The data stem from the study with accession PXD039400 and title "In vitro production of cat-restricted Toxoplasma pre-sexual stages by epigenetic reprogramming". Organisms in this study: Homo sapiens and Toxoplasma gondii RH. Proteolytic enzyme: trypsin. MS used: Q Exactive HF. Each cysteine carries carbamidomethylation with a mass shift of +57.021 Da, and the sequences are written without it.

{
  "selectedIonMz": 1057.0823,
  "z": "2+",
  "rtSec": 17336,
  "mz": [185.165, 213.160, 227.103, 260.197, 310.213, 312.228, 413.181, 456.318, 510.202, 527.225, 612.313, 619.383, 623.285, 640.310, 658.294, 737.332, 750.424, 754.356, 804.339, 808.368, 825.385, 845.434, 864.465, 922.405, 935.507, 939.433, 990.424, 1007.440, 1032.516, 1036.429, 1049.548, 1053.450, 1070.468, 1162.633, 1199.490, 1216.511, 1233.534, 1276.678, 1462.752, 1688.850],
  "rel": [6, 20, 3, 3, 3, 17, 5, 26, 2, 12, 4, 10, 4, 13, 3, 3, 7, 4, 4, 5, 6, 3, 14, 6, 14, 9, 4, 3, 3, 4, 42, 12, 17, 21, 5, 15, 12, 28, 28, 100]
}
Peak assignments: 260.20 y2 | 456.32 y4 | 619.38 y5 | 750.42 y6 | 864.47 y7 | 935.51 y8 | 1049.55 y9 | 1162.63 y10 | 1276.68 y11 | 1462.75 y12 | 1688.85 y14 | 213.16 b2 | 312.23 b3 | 1032.52 y9-NH3 | 185.17 a2 | 227.10 internal PE | 310.21 internal VLP | 413.18 internal PEW | 527.23 internal PEWN | 640.31 internal PEWNI | 754.36 internal PEWNIN
Best candidate: LVVLPEWNINANMYPVLK
Match confidence: confident, 99%
Competing matches: nothing close
Mods: none
Chemical formula: C100H157N23O25S
Precursor error: +2.8 ppm
Intensity explained: 76%
Bonds covered: 13 of 17
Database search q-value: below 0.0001
Order not fixed by the main ion series: L1-V2, P5-E6, P15-V16, L17-K18